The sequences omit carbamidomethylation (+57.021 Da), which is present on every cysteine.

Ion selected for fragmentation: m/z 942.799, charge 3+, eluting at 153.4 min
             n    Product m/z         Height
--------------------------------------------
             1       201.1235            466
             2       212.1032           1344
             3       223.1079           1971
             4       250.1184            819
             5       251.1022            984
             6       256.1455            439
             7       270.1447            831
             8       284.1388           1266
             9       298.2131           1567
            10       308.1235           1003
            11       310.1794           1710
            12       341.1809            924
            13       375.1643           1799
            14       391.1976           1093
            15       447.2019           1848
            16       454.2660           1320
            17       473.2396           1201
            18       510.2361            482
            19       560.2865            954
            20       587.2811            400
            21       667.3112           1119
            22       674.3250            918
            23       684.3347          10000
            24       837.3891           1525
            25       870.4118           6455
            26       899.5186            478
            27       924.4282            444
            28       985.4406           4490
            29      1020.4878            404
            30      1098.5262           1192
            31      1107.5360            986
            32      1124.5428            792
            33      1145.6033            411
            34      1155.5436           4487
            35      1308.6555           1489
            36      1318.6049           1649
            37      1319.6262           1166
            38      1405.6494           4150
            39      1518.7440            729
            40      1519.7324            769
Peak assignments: 310.1794 [y2]; 473.2396 [y3]; 587.2811 [y4]; 684.3347 [y5]; 870.4118 [y6]; 985.4406 [y7]; 1098.5262 [y8]; 1155.5436 [y9]; 1318.6049 [y10]; 1405.6494 [y11]; 1518.7440 [y12]; 298.2131 [b3]; 1145.6033 [b10]; 1308.6555 [b11]; 667.3112 [y5-NH3]; 454.2660 [b5-H2O]; 201.1235 [LS internal]; 212.1032 [PN internal]; 223.1079 [SY-CO internal]; 251.1022 [SY internal]; 256.1455 [PW-CO internal]; 284.1388 [PW internal]; 308.1235 [SYG internal]; 375.1643 [PNY internal]; 391.1976 [YLN internal]; 447.2019 [PWY internal]; 560.2865 [PWYL internal]; 674.3250 [PWYLN internal]; 837.3891 [PWYLNY internal]
Top hit: AILSSPWYLNYISYGIDWPNYYK - very high, 99%
PTMs: none
Formula: C139H188N28O36
Theoretical neutral mass: 2825.3741 Da
Bond coverage: 13 of 22
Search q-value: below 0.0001
Protein match: Beta-hexosaminidase (NEMVEDRAFT_v1g237718, A7RET7)
Residues: 427-449
Protein's organism: Nematostella vectensis
Neutral mass: 2825.375 Da

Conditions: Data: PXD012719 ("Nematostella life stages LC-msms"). The sample was prepared from Nematostella vectensis. Digestion was done with trypsin. Data were collected with HCD fragmentation on Q Exactive.